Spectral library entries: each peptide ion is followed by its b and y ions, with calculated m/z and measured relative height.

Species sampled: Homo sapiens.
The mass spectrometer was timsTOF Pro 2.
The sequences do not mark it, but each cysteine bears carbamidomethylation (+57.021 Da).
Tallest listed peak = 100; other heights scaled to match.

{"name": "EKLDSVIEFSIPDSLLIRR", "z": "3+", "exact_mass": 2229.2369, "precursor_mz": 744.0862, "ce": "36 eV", "data": [[371.229, 67, "b3+"], [379.256, 100, "y6++"], [444.304, 30, "y3+"], [486.256, 14, "b4+"], [541.838, 32, "y9++"], [658.888, 64, "y11++"], [723.409, 21, "y12++"], [757.504, 36, "y6+"], [779.951, 44, "y13++"], [829.485, 22, "y14++"], [873.001, 38, "y15++"], [930.515, 12, "y16++"], [987.057, 48, "y17++"], [1082.668, 56, "y9+"]]}

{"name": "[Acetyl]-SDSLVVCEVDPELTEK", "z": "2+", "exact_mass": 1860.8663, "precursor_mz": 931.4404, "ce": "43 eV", "data": [[276.155, 39, "y2+"], [332.109, 38, "b3+"], [377.203, 28, "y3+"], [445.193, 71, "b4+"], [490.287, 38, "y4+"], [544.261, 100, "b5+"], [619.330, 12, "y5+"], [643.330, 51, "b6+"], [716.383, 48, "y6+"], [803.360, 12, "b7+"], [831.409, 41, "y7+"], [930.478, 20, "y8+"], [932.403, 19, "b8+"], [1031.471, 34, "b9+"], [1059.521, 40, "y9+"], [1219.551, 13, "y10+"], [1243.551, 6, "b11+"], [1318.620, 22, "y11+"], [1417.688, 22, "y12+"]]}

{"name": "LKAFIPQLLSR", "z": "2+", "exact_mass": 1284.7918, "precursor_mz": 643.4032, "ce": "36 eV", "data": [[242.186, 53, "b2+"], [460.292, 44, "b4+"], [573.376, 30, "b5+"], [713.430, 100, "y6+"], [826.515, 32, "y7+"], [973.583, 64, "y8+"], [1044.620, 32, "y9+"]]}

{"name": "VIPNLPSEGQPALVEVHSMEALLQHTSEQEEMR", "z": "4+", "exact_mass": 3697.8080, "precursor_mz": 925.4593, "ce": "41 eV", "data": [[306.159, 52, "y2+"], [424.255, 48, "b4+"], [537.340, 10, "b5+"], [564.245, 39, "y4+"], [694.317, 68, "y11++"], [750.859, 51, "y12++"], [786.378, 14, "y13++"], [908.378, 54, "y7+"], [959.935, 40, "y16++"], [1009.425, 57, "y8+"], [1035.547, 10, "b10+"], [1077.999, 48, "y18++"], [1142.520, 100, "y19++"], [1146.484, 28, "y9+"], [1192.054, 27, "y20++"], [1332.641, 12, "y23++"], [1533.219, 23, "y27++"]]}

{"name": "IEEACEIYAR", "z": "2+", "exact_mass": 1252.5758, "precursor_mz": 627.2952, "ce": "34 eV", "data": [[243.134, 7, "b2+"], [246.156, 34, "y2+"], [372.177, 55, "b3+"], [409.219, 25, "y3+"], [443.214, 6, "b4+"], [522.303, 42, "y4+"], [603.244, 26, "b5+"], [651.346, 46, "y5+"], [811.377, 39, "y6+"], [845.371, 8, "b7+"], [882.414, 100, "y7+"], [1011.456, 51, "y8+"], [1140.499, 55, "y9+"]]}

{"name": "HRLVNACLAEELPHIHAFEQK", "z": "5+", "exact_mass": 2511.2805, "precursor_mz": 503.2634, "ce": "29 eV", "data": [[204.129, 75, "b3++"], [275.171, 53, "y2+"], [294.167, 63, "b2+"], [310.685, 80, "b5++"], [346.204, 92, "b6++"], [404.214, 32, "y3+"], [426.219, 77, "b7++"], [482.761, 40, "b8++"], [505.264, 33, "y8++"], [506.320, 21, "b4+"], [518.279, 70, "b9++"], [551.282, 53, "y4+"], [553.791, 100, "y9++"], [582.801, 29, "b10++"], [620.363, 59, "b5+"], [622.320, 46, "y5+"], [691.400, 66, "b6+"], [759.378, 78, "y6+"], [851.430, 51, "b7+"], [872.462, 10, "y7+"], [1009.521, 41, "y8+"], [1035.552, 9, "b9+"], [1106.574, 43, "y9+"], [1219.658, 9, "y10+"]]}

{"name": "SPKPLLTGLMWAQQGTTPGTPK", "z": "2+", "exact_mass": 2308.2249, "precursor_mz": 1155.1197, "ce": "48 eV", "data": [[499.287, 75, "y5+"], [600.335, 16, "y6+"], [636.408, 56, "b6+"], [737.456, 16, "b7+"], [907.561, 100, "b9+"], [1014.521, 44, "y10+"], [1085.559, 39, "y11+"], [1224.681, 18, "b11+"], [1271.638, 87, "y12+"], [1402.678, 46, "y13+"], [1515.762, 18, "y14+"], [1572.784, 66, "y15+"]]}

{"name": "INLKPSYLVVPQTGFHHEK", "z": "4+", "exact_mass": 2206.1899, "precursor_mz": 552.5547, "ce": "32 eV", "data": [[276.155, 100, "y2+"], [540.765, 31, "y9++"], [550.273, 27, "y4+"], [816.461, 63, "b7+"], [855.411, 59, "y7+"], [990.539, 53, "y17++"], [1080.522, 46, "y9+"]]}

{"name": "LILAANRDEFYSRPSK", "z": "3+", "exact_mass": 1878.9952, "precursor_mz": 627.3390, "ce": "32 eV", "data": [[227.175, 11, "b2+"], [340.259, 85, "b3+"], [442.735, 58, "y7++"], [482.334, 13, "b5+"], [487.299, 42, "y4+"], [574.331, 10, "y5+"], [735.360, 45, "y12++"], [737.394, 42, "y6+"], [770.879, 100, "y13++"], [827.421, 38, "y14++"], [867.452, 14, "b15++"], [867.505, 11, "b8+"], [883.963, 75, "y15++"], [884.462, 36, "y7+"], [1013.505, 21, "y8+"]]}

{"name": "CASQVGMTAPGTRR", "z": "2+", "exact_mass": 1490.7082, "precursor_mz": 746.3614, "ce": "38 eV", "data": [[232.075, 47, "b2+"], [331.220, 100, "y2+"], [447.166, 42, "b4+"], [586.342, 43, "y5+"], [657.379, 21, "y6+"], [734.296, 72, "b7+"], [758.427, 40, "y7+"], [889.467, 64, "y8+"], [906.381, 79, "b9+"], [946.489, 19, "y9+"], [1045.557, 49, "y10+"], [1060.455, 19, "b11+"], [1260.648, 47, "y12+"], [1317.604, 19, "b13+"]]}

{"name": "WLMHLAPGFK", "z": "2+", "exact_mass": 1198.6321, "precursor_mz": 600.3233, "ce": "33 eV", "data": [[294.181, 35, "y2+"], [300.171, 23, "b2+"], [351.203, 57, "y3+"], [448.255, 56, "y4+"], [519.293, 97, "y5+"], [568.270, 43, "b4+"], [632.377, 85, "y6+"], [681.354, 100, "b5+"], [752.391, 11, "b6+"], [769.436, 74, "y7+"], [900.476, 48, "y8+"], [906.465, 22, "b8+"], [1013.560, 37, "y9+"], [1053.534, 13, "b9+"]]}

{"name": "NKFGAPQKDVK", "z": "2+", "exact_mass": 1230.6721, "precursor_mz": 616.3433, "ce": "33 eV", "data": [[246.181, 88, "y2+"], [361.208, 20, "y3+"], [390.214, 44, "b3+"], [489.303, 15, "y4+"], [518.272, 47, "b5+"], [615.325, 31, "b6+"], [617.362, 100, "y5+"], [714.414, 11, "y6+"], [743.383, 87, "b7+"], [785.452, 80, "y7+"], [842.473, 55, "y8+"], [986.505, 11, "b9+"], [989.541, 51, "y9+"]]}

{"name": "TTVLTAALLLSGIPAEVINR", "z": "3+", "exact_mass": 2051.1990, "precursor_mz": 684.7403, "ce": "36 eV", "data": [[289.162, 11, "y2+"], [302.171, 15, "b3+"], [399.727, 55, "y7++"], [402.246, 9, "y3+"], [456.269, 11, "y8++"], [501.314, 50, "y4+"], [516.303, 12, "b5+"], [587.340, 3, "b6+"], [630.357, 19, "y5+"], [641.380, 11, "y12++"], [658.377, 17, "b7+"], [701.394, 28, "y6+"], [771.461, 10, "b8+"], [798.447, 100, "y7+"], [884.545, 15, "b9+"], [911.531, 5, "y8+"], [968.552, 17, "y9+"], [997.629, 3, "b10+"], [1055.584, 10, "y10+"], [1084.661, 3, "b11+"], [1168.668, 12, "y11+"]]}

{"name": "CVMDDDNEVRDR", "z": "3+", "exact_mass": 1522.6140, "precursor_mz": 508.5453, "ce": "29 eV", "data": [[394.704, 49, "y6++"], [452.218, 45, "y7++"], [509.731, 28, "y8++"], [545.315, 18, "y4+"], [567.245, 31, "y9++"], [632.765, 100, "y10++"], [682.299, 28, "y11++"], [736.228, 20, "b6+"], [903.428, 6, "y7+"], [1018.455, 15, "y8+"]]}